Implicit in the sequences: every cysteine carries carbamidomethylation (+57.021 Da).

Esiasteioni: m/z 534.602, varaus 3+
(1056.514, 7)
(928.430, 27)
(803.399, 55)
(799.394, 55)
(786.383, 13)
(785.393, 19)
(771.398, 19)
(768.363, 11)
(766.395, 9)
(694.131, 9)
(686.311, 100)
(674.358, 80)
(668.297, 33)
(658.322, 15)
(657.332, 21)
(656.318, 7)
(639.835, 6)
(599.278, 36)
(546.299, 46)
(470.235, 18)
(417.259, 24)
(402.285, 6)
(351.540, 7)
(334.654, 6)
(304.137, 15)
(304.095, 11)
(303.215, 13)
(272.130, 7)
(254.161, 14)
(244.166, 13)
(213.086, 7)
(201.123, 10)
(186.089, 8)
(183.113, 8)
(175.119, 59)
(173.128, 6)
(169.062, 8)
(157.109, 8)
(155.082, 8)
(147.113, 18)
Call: RPSEESLEQENKR (0.99)
Modifications: none
Bond coverage: 10 of 12
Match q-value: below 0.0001
Measured neutral mass: 1600.784 Da
Marked peaks:
y1 175.119
y2 303.215
y3 417.259
y4 546.299
y5 674.358
y6 803.399
b2 254.161
b4 470.235
b5 599.278
b6 686.311
b7 799.394
b8 928.430
y1-H2O 157.109
y5-NH3 657.332
y6-H2O 785.393
b6-H2O 668.297
b6-H2O(2+) 334.654
a7 771.398
internal SL-CO 173.128
internal SL-H2O 183.113
internal SL 201.123

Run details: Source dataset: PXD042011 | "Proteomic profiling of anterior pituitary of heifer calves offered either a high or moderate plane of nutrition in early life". The sample material stems from Bos taurus. Protease: trypsin. The instrument was Q Exactive HF, and the fragmentation method was HCD.